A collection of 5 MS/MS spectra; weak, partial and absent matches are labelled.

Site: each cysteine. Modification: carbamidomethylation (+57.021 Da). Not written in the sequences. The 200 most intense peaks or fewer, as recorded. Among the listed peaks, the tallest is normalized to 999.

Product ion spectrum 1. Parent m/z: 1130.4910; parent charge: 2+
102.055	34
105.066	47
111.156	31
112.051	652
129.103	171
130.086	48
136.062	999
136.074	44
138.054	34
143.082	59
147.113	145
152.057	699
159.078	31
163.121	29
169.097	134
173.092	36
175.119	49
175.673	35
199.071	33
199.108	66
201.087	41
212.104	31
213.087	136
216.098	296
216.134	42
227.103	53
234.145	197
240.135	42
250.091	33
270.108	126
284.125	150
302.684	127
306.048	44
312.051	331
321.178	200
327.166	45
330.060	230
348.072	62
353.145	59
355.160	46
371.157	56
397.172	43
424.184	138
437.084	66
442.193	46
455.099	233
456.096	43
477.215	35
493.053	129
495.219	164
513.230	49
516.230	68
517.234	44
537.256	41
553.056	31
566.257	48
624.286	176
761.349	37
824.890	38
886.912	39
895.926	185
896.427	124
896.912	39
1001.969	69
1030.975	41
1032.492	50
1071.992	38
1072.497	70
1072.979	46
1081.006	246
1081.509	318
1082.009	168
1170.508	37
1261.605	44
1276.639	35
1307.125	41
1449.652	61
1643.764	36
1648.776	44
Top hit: TGPDAAAQGMGGGARGS(+79.97)ISSESSK at M+1 (probable, 85%); else other (outside chance, 15%)
Ions assigned: E immonium 102.055; y1-H2O 129.103; y1-NH3 130.086; y1 147.113; b2 159.078; y2-H2O 216.134; y2 234.145; internal-GPD 270.108; internal-PDA 284.125; y3 321.178; b4-H2O 353.145; internal-PDAA 355.160; b4 371.157; b5-H2O 424.184; b5 442.193; b6-H2O 495.219; b6 513.230; y5 537.256; b7-H2O 566.257; y6 624.286; y18-H3PO4++ 824.890; y20-H3PO4++ 895.926; y20-H3PO4++ 13C 896.427; y22-H3PO4++ 1001.969; precursor-H3PO4++ 1081.006; precursor-H3PO4++ 13C 1081.509; precursor-H3PO4++ 13C2 1082.009; y11-H2O 1170.508; y14-H3PO4 1261.605; y18-H3PO4 1648.776

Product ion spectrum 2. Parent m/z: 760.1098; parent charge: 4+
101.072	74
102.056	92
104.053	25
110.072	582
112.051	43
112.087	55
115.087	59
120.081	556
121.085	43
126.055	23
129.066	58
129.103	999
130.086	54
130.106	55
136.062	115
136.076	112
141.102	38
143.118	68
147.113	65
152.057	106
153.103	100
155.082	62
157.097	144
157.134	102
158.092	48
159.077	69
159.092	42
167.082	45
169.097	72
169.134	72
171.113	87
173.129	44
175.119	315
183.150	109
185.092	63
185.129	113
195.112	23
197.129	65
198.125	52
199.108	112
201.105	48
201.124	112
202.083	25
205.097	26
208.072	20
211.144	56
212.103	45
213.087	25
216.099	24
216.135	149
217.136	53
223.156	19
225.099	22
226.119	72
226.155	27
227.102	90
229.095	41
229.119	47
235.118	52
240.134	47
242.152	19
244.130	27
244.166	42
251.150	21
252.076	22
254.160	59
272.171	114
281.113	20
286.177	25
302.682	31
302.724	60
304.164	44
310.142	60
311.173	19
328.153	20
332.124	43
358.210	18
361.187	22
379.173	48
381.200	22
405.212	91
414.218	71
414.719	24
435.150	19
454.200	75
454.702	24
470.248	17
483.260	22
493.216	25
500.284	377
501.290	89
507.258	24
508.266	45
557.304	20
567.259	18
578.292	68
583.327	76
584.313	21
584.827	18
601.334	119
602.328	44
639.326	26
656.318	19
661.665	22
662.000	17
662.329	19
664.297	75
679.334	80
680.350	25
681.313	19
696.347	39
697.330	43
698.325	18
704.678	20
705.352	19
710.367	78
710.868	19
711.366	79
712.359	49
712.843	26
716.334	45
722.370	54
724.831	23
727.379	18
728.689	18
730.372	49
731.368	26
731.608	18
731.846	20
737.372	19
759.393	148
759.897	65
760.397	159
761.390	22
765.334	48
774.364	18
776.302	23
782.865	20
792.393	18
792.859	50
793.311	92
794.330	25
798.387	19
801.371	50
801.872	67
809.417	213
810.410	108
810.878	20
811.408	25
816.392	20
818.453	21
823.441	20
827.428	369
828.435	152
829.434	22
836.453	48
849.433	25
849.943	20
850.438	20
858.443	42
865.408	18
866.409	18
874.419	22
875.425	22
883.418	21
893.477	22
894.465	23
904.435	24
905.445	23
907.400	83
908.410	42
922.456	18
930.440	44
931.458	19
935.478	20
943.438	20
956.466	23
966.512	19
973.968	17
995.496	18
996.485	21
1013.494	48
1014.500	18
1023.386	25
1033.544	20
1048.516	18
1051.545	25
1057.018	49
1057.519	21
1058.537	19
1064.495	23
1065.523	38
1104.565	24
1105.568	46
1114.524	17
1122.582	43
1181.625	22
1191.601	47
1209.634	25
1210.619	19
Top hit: GVSPRPIEGTGASKPS(+79.97)GHNNGEPETPVER at M+1 (probable, 90%)
Ions assigned: internal-GA-CO 101.072; E immonium 102.056; H immonium 110.072; R-NH3 immonium 112.087; internal-GA 129.066; a2 129.103; a2 13C 130.106; b2 157.097; y1-NH3 158.092; internal-GT 159.077; internal-SP-H2O 167.082; internal-PV-CO 169.134; internal-TP-CO 171.113; y1 175.119; internal-PI-CO 183.150; internal-SP 185.092; internal-PV 197.129; internal-TP 199.108; internal-VE-CO 201.124; internal-PI 211.144; internal-GTG 216.099; a3 216.135; a3 13C 217.136; b3-H2O 226.119; internal-KP 226.155; internal-EP 227.102; internal-NN 229.095; internal-VE 229.119; b3 244.130; internal-PR 254.160; y2 304.164; internal-PET-H2O 310.142; internal-PET 328.153; y7-H2O++ 405.212; y7++ 414.218; y7++ 13C 414.719; y4-NH3 483.260; y4 500.284; y4 13C 501.290; y9++ 507.258; y5-H2O 583.327; y5-NH3 584.313; y5 601.334; y12-NH3++ 681.313; y6-H2O 712.359; y6 730.372; b16-H2O++ 792.393; b16-NH3++ 792.859; y14-NH3++ 793.311; y15-H3PO4++ 801.371; y15-H3PO4++ 13C 801.872; y7-H2O 809.417; y7-NH3 810.410; y7-NH3 13C 811.408; b8-H2O 818.453; y7 827.428; y7 13C 828.435; y7 13C2 829.434; b8 836.453; b18-H3PO4++ 849.433; y16-H3PO4++ 865.408; b9 893.477; y8 956.466; y9-H2O 995.496; y9-NH3 996.485; y9 1013.494; y9 13C 1014.500; b11-H2O 1033.544; b11 1051.545; b12-H2O 1104.565; b12-NH3 1105.568; b12 1122.582; a13 1181.625; b13-H2O 1191.601; b13 1209.634

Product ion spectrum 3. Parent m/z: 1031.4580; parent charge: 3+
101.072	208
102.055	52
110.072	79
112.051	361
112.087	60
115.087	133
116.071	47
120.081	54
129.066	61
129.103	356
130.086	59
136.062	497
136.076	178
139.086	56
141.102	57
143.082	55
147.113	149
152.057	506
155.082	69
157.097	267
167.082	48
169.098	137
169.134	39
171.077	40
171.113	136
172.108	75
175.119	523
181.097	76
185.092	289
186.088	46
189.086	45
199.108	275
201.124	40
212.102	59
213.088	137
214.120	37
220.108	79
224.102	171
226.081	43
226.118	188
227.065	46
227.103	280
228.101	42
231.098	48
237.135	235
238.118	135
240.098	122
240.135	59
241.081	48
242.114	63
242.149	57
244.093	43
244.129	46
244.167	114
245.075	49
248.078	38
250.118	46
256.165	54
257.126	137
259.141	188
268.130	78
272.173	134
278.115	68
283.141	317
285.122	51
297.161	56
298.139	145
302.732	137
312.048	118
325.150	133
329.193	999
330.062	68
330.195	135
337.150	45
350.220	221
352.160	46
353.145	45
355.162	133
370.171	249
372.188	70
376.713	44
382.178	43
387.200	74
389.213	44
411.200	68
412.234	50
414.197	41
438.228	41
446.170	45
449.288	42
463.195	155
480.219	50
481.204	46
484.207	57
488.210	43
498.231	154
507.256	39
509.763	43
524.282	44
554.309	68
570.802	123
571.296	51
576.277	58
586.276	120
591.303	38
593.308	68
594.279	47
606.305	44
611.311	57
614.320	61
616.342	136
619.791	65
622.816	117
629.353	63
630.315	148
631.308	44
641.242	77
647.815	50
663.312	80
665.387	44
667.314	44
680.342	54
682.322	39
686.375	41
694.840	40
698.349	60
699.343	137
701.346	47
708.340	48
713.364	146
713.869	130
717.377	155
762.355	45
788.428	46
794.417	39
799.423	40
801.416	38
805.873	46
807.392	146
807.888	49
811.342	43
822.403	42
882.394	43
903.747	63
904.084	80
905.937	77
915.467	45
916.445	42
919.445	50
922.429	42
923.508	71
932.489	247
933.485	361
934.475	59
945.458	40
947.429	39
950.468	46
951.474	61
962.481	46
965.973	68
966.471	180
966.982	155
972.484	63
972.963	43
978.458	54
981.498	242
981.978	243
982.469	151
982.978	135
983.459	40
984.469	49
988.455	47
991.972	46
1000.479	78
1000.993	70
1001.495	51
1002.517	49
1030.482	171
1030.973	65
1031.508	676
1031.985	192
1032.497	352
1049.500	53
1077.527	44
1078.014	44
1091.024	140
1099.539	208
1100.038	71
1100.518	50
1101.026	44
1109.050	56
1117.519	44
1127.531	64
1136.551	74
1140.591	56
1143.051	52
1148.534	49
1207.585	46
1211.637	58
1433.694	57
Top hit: SPGQQLSPTS(+79.97)PTGYSPTSPQYSPRT(+79.97)PGR at M+1 (outside chance, 30%); else SPGQQLSPTS(+79.97)PTGYSPTSPQYS(+79.97)PRTPGR at M+1 (outside chance, 30%); else SPGQQLS(+79.97)PTSPTGYSPTSPQYSPRT(+79.97)PGR at M+1 (outside chance, 5%); else SPGQQLS(+79.97)PTSPTGYSPTSPQYS(+79.97)PRTPGR at M+1 (outside chance, 5%); else other (outside chance, 30%)
The fragments leave the site open.
Ions assigned under the best match: Q immonium 101.072; R-NH3 immonium 112.087; Y immonium 136.076; a2 157.097; b2-H2O 167.082; y1 175.119; b2 185.092; a3 214.120; b3-H2O 224.102; b3 242.114; internal-PGQ 283.141; y5-NH3++ 325.150; y3 329.193; y3 13C 330.195; b4-H2O 352.160; b4-NH3 353.145; b4 370.171; y7-H3PO4++ 376.713; internal-PGQQ 411.200; y4-H3PO4 412.234; internal-TSPQ 414.197; b5-H2O 480.219; b5-NH3 481.204; b5 498.231; internal-PGQQL 524.282; y10-H3PO4++ 570.802; b6-H2O 593.308; b6 611.311; y11-H3PO4++ 614.320; y10++ 619.791; y11++ 663.312; y6-H3PO4 665.387; b7-H2O 680.342; b7 698.349; y13-H3PO4++ 713.364; y13-H3PO4++ 13C 713.869; y13++ 762.355; y14++ 805.873; y8-H3PO4 915.467; y18-H3PO4++ 965.973; y18-H3PO4++ 13C 966.471; y10-H3PO4 1140.591; y21-H3PO4++ 1148.534

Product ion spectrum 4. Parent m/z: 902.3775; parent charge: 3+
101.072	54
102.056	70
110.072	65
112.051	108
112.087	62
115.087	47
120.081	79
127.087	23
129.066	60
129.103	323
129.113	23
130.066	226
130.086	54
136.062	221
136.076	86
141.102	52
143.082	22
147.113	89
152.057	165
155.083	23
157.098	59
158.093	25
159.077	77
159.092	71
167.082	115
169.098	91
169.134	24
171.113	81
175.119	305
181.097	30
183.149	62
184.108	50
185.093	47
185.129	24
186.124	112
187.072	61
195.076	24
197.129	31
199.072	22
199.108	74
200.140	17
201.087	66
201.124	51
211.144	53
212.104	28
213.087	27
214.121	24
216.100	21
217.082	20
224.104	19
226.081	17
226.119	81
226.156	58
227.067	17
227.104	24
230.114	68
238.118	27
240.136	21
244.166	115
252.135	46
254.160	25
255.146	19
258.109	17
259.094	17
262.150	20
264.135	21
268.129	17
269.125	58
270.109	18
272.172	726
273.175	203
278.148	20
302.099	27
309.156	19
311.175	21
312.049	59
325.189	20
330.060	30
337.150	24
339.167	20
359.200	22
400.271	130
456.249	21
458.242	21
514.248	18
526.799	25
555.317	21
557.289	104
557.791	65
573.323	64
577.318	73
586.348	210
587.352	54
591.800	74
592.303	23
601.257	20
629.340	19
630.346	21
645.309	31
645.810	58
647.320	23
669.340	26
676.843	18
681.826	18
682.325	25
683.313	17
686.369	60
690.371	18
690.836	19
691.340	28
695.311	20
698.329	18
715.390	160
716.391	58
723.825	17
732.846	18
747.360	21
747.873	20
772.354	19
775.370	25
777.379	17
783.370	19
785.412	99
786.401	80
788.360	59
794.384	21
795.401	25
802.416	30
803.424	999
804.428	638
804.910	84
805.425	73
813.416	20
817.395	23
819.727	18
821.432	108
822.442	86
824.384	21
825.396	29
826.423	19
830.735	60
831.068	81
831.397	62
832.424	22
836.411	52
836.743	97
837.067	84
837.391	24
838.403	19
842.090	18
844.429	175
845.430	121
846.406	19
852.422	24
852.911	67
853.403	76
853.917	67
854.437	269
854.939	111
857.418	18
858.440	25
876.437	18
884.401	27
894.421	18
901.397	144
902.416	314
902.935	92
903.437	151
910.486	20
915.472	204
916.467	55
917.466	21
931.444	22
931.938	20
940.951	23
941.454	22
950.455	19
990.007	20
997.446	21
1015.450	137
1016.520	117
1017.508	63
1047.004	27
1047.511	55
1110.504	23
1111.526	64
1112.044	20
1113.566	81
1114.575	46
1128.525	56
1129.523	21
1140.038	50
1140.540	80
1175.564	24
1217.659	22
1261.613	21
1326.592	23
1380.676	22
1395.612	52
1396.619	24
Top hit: AGTGENVRDDIS(+79.97)ES(+79.97)PTAEEWKPR at M+1 (secure, 99%)
Ions assigned: a2 101.072; E immonium 102.056; R-NH3 immonium 112.087; b2 129.066; R immonium 129.113; y1-NH3 158.093; W immonium 159.092; y1 175.119; b3-H2O 212.104; internal-GTG 216.100; b3 230.114; y2-H2O 254.160; y2-NH3 255.146; b4-H2O 269.125; y2 272.172; y2 13C 273.175; y3 400.271; y7++ 458.242; y9++ 557.289; y9++ 13C 557.791; y4 586.348; y4 13C 587.352; y10-H3PO4++ 591.800; y10-H3PO4++ 13C 592.303; y5 715.390; y5 13C 716.391; y6-H2O 826.423; y6 844.429; y6 13C 845.430; y7 915.472; b10-H2O 997.446; b10 1015.450; y8 1016.520; y9 1113.566; y9 13C 1114.575; b11 1128.525; b11 13C 1129.523; b13-H3PO4 1326.592

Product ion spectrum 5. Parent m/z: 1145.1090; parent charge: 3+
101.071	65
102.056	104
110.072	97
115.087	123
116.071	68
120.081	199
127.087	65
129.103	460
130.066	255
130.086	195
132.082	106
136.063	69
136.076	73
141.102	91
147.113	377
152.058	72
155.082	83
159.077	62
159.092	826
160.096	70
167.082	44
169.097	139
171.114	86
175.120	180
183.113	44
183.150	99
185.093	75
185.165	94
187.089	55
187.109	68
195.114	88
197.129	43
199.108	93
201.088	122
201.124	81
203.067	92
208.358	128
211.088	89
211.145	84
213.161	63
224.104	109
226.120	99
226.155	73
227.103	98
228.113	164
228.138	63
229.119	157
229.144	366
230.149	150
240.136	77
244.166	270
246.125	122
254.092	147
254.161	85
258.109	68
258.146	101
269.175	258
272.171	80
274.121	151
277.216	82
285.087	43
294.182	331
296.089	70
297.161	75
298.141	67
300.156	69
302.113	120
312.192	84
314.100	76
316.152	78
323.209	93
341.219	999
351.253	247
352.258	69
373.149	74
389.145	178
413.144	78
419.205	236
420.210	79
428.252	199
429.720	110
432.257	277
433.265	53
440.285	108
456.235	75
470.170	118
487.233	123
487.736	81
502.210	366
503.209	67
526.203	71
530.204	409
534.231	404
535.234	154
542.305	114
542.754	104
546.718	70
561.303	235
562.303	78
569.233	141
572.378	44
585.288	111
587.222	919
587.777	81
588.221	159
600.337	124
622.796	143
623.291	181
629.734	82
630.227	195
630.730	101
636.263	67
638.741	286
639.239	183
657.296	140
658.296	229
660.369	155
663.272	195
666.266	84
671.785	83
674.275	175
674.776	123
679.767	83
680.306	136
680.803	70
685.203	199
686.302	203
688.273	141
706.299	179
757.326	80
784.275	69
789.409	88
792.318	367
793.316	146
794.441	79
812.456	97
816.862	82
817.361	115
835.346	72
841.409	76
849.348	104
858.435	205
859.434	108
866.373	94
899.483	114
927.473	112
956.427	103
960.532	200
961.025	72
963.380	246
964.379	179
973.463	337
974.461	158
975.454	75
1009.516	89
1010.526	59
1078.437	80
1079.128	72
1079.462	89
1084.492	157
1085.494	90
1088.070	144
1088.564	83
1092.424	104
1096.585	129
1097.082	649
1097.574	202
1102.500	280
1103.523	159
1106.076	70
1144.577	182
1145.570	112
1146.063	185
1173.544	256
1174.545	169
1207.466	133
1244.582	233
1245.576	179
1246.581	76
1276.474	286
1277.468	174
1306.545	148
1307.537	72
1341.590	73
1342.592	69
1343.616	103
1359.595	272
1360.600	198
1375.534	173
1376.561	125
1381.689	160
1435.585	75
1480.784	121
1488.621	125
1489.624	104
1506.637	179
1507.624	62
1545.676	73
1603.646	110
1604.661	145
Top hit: RFDDEEGNES(+79.97)DVLDSWDAAEDS(+79.97)EVEREK at M+2 (secure, 99%)
Ions assigned: E immonium 102.056; F immonium 120.081; y1-H2O 129.103; y2-NH3++ 130.066; y1-NH3 130.086; y1 147.113; W immonium 159.092; W immonium 13C 160.096; internal-DAA 258.109; y2-H2O 258.146; internal-LDS-H2O 298.141; internal-LDS 316.152; internal-WDA 373.149; internal-DSW 389.145; b3 419.205; b3 13C 420.210; y7-H3PO4++ 429.720; y3 432.257; y8-H3PO4++ 487.233; y8-H3PO4++ 13C 487.736; b4 534.231; b4 13C 535.234; b9++ 546.718; y4 561.303; y4 13C 562.303; y11-H3PO4++ 622.796; y10++ 636.263; b11-H3PO4++ 638.741; b11-H3PO4++ 13C 639.239; y5 660.369; b5 663.272; y11++ 671.785; y12-H3PO4++ 680.306; y12-H3PO4++ 13C 680.803; b12-H3PO4++ 688.273; y6 789.409; b6 792.318; b6 13C 793.316; y14-H3PO4++ 816.862; y14-H3PO4++ 13C 817.361; y7-H3PO4 858.435; y7-H3PO4 13C 859.434; b8 963.380; b8 13C 964.379; y8-H3PO4 973.463; y8-H3PO4 13C 974.461; y18-NH3++ 1078.437; b9 1092.424; y9-H3PO4 1102.500; y10-H3PO4 1173.544; y10-H3PO4 13C 1174.545; y11-H3PO4 1244.582; y11-H3PO4 13C 1245.576; y11-H3PO4 13C2 1246.581; b11-H3PO4 1276.474; b11-H3PO4 13C 1277.468; y12-H3PO4 1359.595; y12-H3PO4 13C 1360.600; b12-H3PO4 1375.534; b13-H3PO4 1488.621; b13-H3PO4 13C 1489.624; y13-H3PO4 1545.676; b14-H3PO4 1603.646; b14-H3PO4 13C 1604.661

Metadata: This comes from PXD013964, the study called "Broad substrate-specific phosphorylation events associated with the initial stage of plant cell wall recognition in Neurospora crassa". This sample is of Neurospora crassa origin. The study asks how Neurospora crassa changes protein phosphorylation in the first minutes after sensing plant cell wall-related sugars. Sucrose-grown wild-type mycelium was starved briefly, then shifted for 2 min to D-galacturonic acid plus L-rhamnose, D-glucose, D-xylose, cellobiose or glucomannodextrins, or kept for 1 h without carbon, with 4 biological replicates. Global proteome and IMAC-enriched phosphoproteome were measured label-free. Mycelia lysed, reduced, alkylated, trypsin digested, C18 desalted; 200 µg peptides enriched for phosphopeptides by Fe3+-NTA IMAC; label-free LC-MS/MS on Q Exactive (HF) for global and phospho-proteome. The protease used was trypsin.